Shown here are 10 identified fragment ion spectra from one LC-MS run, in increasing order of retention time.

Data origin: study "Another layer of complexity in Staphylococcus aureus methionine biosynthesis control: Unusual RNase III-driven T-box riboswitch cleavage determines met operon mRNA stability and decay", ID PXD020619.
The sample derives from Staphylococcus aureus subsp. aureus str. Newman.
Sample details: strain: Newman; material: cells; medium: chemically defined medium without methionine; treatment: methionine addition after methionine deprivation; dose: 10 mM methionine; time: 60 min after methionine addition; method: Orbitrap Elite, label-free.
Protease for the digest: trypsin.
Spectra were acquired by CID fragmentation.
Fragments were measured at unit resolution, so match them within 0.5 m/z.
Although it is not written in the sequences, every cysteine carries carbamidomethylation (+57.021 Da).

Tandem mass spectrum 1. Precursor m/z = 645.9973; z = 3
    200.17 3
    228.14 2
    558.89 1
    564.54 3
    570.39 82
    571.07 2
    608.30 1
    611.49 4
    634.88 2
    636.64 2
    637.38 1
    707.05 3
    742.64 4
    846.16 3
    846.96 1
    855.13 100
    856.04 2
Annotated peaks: a2 at 200.17; b2 at 228.14; y14+++ at 570.39; y11++ at 707.05; y12++ at 742.64; y14++ at 855.13
Best match: NIPQAHQSLTNKEWNR 0.90
Modified residues: none
Calculated mass: 1934.9711 Da
Precursor error: -0.5 ppm
Species: Staphylococcus aureus
Order not fixed by the main ion series: N1-I2, P3-Q4, H6-R16

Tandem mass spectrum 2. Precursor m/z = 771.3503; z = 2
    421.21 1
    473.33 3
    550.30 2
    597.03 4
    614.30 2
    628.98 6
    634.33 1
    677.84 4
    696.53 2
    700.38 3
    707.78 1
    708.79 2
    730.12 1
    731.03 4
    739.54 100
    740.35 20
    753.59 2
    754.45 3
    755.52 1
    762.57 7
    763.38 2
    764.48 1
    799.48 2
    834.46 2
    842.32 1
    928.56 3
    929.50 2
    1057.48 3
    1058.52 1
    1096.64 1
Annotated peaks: y4 at 614.30; y9++ at 628.98; b6 at 700.38; prec-H2O++ at 762.57; b7 at 799.48; b8 at 928.56; b9 at 1057.48; b9 iso1 at 1058.52
Best match: IGDREEVEEM[Oxidation]YR 0.90
Modified residues: oxidation on M10
Calculated mass: 1540.6828 Da
Precursor error: +2.1 ppm
Species: Staphylococcus aureus
Order not fixed by the main ion series: I1-D3, R4-E6, M10-R12

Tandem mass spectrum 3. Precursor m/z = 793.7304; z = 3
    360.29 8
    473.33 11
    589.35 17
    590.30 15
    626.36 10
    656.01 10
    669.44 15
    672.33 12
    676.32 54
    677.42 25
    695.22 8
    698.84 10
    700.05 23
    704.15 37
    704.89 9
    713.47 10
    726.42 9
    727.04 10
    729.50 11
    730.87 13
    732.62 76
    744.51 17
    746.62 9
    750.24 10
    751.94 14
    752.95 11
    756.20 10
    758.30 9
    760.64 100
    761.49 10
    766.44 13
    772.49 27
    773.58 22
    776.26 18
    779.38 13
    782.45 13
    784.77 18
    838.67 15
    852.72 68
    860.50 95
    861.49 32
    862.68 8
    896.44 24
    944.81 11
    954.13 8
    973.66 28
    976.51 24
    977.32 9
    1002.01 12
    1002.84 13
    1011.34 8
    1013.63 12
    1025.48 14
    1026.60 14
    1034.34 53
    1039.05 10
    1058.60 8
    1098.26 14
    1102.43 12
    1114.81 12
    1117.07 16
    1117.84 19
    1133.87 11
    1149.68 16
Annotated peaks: y3 at 360.29; y5 at 589.35; y6 at 676.32; y6 iso1 at 677.42; b12++ at 704.15; y19+++ at 732.62; b7 at 744.51; b13++ at 760.64; y7-NH3 at 772.49; b15++ at 852.72; y8 at 860.50; y8 iso1 at 861.49; y9 at 973.66; y17++ at 976.51; y18++ at 1034.34; b19-H2O++ at 1058.60; y19++ at 1098.26; b20++ at 1117.07; y20++ at 1133.87; b10 at 1149.68
Best match: IAKDTSKEEM[Oxidation]QEIALSNDNVK 0.99
Modified residues: oxidation on M10
Calculated mass: 2378.1635 Da
Precursor error: +2.5 ppm
Species: Staphylococcus aureus
Order not fixed by the main ion series: T5-K7, E8-M10, Q11-E12, A14-L15, N17-D18, N19-V20

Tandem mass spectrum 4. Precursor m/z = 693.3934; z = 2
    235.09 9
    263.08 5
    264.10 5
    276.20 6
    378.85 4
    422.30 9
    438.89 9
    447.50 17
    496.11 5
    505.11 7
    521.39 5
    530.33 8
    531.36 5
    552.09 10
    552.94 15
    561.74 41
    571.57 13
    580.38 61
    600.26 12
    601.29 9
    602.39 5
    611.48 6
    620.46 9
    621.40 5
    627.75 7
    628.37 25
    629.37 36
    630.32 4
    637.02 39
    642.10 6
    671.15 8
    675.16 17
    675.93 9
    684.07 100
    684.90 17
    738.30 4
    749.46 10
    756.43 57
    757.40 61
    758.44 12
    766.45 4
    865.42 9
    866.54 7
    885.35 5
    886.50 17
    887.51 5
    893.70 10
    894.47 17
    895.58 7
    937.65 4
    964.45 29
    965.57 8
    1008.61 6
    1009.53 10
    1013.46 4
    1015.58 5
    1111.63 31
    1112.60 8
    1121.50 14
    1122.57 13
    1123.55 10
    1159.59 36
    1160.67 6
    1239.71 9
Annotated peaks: y3 at 422.30; y4 at 521.39; y9++ at 552.09; y10++ at 580.38; y5 at 620.46; y5 iso1 at 621.40; y11++ at 637.02; prec-H2O++ at 684.07; a7 at 738.30; y6 at 749.46; b7 at 766.45; b8 at 865.42; y7 at 886.50; y7 iso1 at 887.51; b9 at 964.45; b9 iso1 at 965.57; y8 at 1015.58; b10 at 1111.63; b10 iso1 at 1112.60; y10 at 1159.59; y10 iso1 at 1160.67; b11 at 1239.71
Best match: ILGSEHEVVFKK 0.99
Modified residues: none
Calculated mass: 1384.7715 Da
Precursor error: +0.6 ppm
Species: Staphylococcus aureus
Order not fixed by the main ion series: none

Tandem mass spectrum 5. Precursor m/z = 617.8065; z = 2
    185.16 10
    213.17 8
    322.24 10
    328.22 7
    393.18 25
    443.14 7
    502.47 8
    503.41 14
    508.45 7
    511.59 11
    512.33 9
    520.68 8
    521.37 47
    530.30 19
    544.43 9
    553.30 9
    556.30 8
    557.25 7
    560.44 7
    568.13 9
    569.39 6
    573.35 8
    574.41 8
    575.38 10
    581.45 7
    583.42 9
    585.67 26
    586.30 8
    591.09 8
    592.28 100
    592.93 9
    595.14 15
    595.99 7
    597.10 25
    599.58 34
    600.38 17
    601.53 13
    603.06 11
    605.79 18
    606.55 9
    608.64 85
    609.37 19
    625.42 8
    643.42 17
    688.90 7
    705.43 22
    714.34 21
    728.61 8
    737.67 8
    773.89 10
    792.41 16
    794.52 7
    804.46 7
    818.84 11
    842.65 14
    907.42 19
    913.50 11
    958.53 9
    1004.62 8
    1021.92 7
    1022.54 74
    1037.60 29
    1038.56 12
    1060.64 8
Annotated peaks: a2 at 185.16; b2 at 213.17; y2 at 322.24; b3 at 328.22; y3 at 393.18; b4 at 443.14; y4 at 521.37; b5 at 530.30; y5-NH3 at 575.38; y5 at 592.28; prec-H2O++ at 608.64; b6-H2O at 625.42; b6 at 643.42; y6 at 705.43; b7 at 714.34; y7 at 792.41; b8 at 842.65; y8 at 907.42; b9 at 913.50; y9-H2O at 1004.62; y9 at 1022.54; b10 at 1060.64
Best match: VIDDSIAQAM[Oxidation]R 0.99
Modified residues: oxidation on M10
Calculated mass: 1233.6023 Da
Precursor error: -3.1 ppm
Species: Staphylococcus aureus
Order not fixed by the main ion series: V1-I2

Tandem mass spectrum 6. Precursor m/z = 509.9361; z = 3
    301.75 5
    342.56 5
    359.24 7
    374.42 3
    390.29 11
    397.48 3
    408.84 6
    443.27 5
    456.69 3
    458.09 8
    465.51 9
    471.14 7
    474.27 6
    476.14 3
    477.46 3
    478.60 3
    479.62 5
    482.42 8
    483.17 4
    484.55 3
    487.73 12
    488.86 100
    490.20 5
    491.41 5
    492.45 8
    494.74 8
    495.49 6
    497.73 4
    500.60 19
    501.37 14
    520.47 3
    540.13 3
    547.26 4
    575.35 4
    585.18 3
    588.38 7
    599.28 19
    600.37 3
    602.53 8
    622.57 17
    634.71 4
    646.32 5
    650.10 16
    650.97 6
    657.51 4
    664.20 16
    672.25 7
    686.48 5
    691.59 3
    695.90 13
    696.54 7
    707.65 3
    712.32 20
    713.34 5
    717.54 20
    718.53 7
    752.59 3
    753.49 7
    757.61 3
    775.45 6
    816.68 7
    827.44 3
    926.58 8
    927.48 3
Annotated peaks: y3 at 390.29; y8++ at 465.51; b5 at 599.28; b5 iso1 at 600.37; y5 at 602.53; y11++ at 622.57; y12++ at 695.90; b6 at 712.32; b6 iso1 at 713.34; y6 at 717.54; y6 iso1 at 718.53; y7 at 816.68; b8 at 926.58; b8 iso1 at 927.48
Best match: HM[Oxidation]AQDIVDLVSKR 0.99
Modified residues: oxidation on M2
Calculated mass: 1526.7875 Da
Precursor error: -0.7 ppm
Species: Staphylococcus aureus
Order not fixed by the main ion series: A3-D5, L9-V10, S11-R13

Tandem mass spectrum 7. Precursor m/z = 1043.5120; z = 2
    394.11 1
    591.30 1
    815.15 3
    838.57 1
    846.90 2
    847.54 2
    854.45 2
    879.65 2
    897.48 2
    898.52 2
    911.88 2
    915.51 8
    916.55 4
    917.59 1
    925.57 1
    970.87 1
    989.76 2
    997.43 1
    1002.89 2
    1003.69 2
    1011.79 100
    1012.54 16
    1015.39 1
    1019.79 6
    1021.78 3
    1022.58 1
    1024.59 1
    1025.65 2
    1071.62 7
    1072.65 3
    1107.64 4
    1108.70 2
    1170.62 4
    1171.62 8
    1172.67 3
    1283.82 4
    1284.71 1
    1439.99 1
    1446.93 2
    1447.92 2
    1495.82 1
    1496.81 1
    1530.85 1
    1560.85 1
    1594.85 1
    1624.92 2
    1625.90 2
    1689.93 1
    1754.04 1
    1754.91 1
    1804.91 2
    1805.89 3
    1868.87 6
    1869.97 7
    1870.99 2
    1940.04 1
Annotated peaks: y5 at 591.30; y14++ at 846.90; y8 at 915.51; y9 at 1071.62; y9 iso1 at 1072.65; y10 at 1170.62; b9 at 1171.62; b9 iso1 at 1172.67; y11 at 1283.82; y11 iso1 at 1284.71; b12 at 1495.82; b12 iso1 at 1496.81; y15-NH3 at 1804.91; b15 at 1868.87; b15 iso1 at 1869.97
Best match: TYEVM[Oxidation]YIVRPNIEEDAK 0.99
Modified residues: oxidation on M5
Calculated mass: 2085.0089 Da
Precursor error: +0.3 ppm
Species: Staphylococcus aureus
Order not fixed by the main ion series: T1-E3, V4-Y6, P10-I12, E13-D15, A16-K17

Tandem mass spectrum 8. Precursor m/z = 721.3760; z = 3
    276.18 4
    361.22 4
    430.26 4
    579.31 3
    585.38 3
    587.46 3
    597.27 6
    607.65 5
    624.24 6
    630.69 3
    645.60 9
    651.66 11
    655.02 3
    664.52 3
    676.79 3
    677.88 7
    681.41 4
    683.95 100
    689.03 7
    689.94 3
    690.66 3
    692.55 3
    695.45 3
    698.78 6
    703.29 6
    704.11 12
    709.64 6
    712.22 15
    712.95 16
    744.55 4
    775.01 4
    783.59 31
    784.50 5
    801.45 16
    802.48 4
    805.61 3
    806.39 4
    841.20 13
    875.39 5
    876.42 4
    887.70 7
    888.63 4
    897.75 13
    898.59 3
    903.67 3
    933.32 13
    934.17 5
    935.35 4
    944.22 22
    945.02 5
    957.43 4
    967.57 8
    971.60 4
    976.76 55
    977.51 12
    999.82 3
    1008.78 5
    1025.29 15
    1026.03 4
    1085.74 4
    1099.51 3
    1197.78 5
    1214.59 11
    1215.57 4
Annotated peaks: y2 at 276.18; b6-H2O at 579.31; b6 at 597.27; y16+++ at 651.66; y5 at 681.41; y17+++ at 683.95; y12++ at 783.59; y13++ at 841.20; y14++ at 897.75; y15++ at 933.32; b16++ at 944.22; y7 at 957.43; y16++ at 976.76; y17++ at 1025.29
Best match: LPSALDNRPLKFEEFEEK 0.99
Modified residues: none
Calculated mass: 2161.1055 Da
Precursor error: +0.3 ppm
Species: Staphylococcus aureus
Order not fixed by the main ion series: N7-K11, F12-E13, E14-E16, E17-K18

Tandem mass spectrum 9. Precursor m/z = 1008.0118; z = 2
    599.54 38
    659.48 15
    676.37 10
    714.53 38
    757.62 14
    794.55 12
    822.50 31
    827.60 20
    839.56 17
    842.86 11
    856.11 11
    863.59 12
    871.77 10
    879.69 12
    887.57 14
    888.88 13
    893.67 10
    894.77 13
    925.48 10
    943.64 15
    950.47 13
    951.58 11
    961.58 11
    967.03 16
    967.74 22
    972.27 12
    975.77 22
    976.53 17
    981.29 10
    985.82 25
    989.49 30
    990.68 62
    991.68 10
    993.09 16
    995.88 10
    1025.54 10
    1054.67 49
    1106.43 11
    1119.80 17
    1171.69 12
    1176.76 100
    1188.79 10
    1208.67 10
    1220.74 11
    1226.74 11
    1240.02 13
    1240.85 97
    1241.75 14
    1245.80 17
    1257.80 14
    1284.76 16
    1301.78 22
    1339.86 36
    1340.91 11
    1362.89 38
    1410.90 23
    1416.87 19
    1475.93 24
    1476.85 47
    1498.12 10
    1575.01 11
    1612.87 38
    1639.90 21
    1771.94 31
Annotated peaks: y5 at 599.54; y6 at 714.53; b6-NH3 at 822.50; y7 at 827.60; b6 at 839.56; y8 at 990.68; y8 iso1 at 991.68; b8 at 1025.54; y9 at 1119.80; b9-NH3 at 1171.69; y10 at 1176.76; b9 at 1188.79; b10-NH3 at 1284.76; b10 at 1301.78; y11 at 1362.89; b11 at 1416.87; y12 at 1476.85; y13 at 1639.90
Best match: IYVYNWGEYIDPELIK 0.99
Modified residues: none
Calculated mass: 2014.0088 Da
Precursor error: +0.1 ppm
Species: Staphylococcus aureus
Order not fixed by the main ion series: I1-V3, P12-K16

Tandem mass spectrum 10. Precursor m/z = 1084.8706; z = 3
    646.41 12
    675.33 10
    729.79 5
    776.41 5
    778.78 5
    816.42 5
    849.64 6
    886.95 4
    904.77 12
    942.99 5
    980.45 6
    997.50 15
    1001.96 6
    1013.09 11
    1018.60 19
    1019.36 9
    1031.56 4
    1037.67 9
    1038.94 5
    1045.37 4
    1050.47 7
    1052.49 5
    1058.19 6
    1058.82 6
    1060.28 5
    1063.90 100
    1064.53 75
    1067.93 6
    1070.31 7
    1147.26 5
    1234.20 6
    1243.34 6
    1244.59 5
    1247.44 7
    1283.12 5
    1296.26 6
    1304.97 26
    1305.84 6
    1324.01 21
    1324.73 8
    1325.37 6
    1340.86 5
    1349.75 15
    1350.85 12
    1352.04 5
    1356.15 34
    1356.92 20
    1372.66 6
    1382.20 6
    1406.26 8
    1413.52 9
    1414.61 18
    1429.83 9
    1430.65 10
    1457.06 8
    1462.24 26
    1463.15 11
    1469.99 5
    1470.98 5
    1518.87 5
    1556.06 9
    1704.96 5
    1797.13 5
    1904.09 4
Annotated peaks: y6 at 646.41; b14++ at 778.78; y15++ at 849.64; y27+++ at 1018.60; y9 at 1037.67; b11 at 1244.59; b12-NH3 at 1340.86; y12 at 1349.75; y12 iso1 at 1350.85; y24++ at 1356.15; y25++ at 1413.52; b13 at 1457.06; y26++ at 1469.99; b14 at 1556.06; y16 at 1797.13; b17 at 1904.09
Best match: SINIDPEKFAELVVM[Oxidation]SNPSKFEDAEDIAK 0.90
Modified residues: oxidation on M15
Calculated mass: 3251.5908 Da
Precursor error: -0.2 ppm
Species: Staphylococcus aureus
Order not fixed by the main ion series: S1-I2, P6-E11, L12-V13, M15-N17, P18-K20, F21-D23, A24-K29